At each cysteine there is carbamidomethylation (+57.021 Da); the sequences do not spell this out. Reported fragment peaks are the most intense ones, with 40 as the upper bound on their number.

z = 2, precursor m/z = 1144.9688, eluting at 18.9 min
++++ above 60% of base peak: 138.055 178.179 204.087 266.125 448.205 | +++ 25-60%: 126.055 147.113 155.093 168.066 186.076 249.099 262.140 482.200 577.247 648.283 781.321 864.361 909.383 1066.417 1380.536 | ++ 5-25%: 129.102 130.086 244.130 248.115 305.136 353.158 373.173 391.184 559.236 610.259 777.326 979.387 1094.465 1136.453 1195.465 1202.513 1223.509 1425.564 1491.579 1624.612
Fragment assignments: 147.113 = y1 | 262.140 = y2 | 391.184 = y3 | 448.205 = y4 | 577.247 = y5 | 648.283 = y6 | 777.326 = y7 | 864.361 = y8 | 979.387 = y9 | 1066.417 = y10 | 1195.465 = y11 | 1380.536 = y13 | 266.125 = b2 | 353.158 = b3 | 482.200 = b4 | 610.259 = b5 | 781.321 = b7 | 909.383 = b8 | 1094.465 = b10 | 1223.509 = b11 | 1425.564 = b13 | 129.102 = y1-H2O | 130.086 = y1-NH3 | 244.130 = y2-H2O | 373.173 = y3-H2O | 559.236 = y5-H2O | 1491.579 = y14-NH3 | 248.115 = b2-H2O | 249.099 = b2-NH3 | 1624.612 = b15-NH3 | 1136.453 = precursor-NH3++
Assignment: HQSEQGNQGQESDSEAEGEDK
Estimated confidence: 99%
Mods: none
Elemental formula: C87H133N29O44
Calculated monoisotopic mass: 2287.9061 Da
Mass error: +7.4 ppm
Share of listed intensity explained: 68%
From protein: SPARC-like protein 1 (Sparcl1, P70663)
Residues: 259-279
Neutral mass: 2287.923 Da
Stretches of unproven order: H1-Q2, G6-N7, G9-Q10

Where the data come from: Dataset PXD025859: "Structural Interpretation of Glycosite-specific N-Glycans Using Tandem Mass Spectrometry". Sample details: organism: Mus musculus; material: brain; treatment: untreated; extract: MAX glycopeptide enrichment. The sample was digested using trypsin. How were the spectra acquired? On Orbitrap Fusion Lumos, using HCD.